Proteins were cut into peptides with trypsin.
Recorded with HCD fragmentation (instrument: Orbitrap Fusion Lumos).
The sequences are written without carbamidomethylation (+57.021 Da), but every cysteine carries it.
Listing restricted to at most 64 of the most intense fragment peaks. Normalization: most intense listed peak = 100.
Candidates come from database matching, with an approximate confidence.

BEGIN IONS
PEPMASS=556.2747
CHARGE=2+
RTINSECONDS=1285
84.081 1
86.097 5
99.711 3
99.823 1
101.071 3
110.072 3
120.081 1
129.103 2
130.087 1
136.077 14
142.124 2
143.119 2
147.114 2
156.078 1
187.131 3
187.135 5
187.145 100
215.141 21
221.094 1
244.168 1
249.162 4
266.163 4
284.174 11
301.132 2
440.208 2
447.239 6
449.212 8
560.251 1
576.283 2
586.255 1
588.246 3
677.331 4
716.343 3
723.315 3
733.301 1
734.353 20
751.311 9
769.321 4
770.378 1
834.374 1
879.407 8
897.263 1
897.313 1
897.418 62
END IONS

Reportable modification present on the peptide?
No, there is none to report.

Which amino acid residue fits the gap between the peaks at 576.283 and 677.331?
They sit 101.048 apart, and that matches threonine (T) (residue mass 101.048).

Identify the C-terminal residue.
Lysine (K).

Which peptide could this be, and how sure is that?
TIYGTEYHK
Estimated probability: 99%

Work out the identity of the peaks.
a2 = 187.15, y7 = 897.42, b2 = 215.14, y6 = 734.35, immonium Y = 136.08, y2 = 284.17, y7^2 = 449.21, y7-H2O = 879.41, y3 = 447.24, immonium L/I = 86.10, y2-H2O = 266.16, y5 = 677.33, y6-H2O = 716.34, immonium H = 110.07, y1 = 147.11, internal-YH = 301.13, y7-H2O^2 = 440.21, y1-H2O = 129.10, y4 = 576.28, y1-NH3 = 130.09, internal-YG = 221.09, immonium K-NH3 = 84.08